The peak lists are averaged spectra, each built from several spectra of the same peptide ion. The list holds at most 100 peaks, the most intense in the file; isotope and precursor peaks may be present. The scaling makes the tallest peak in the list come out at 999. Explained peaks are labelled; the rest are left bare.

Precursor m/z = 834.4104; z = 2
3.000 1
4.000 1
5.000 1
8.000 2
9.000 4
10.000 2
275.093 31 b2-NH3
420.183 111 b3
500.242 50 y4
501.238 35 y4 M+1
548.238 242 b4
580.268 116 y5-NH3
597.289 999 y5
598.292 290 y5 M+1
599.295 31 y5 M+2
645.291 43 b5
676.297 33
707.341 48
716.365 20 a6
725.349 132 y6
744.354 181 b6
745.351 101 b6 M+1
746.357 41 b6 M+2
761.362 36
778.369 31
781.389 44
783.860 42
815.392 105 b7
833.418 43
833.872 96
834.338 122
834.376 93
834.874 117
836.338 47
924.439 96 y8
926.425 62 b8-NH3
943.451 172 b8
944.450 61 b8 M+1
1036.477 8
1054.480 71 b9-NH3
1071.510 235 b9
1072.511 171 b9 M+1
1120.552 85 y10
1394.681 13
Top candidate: YQQQPVAQQPPQQQ (0.99)
PTMs: none
Molecular formula: C72H110N22O24

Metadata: Organism of origin: Zea mays. MS/MS fragmentation: CID.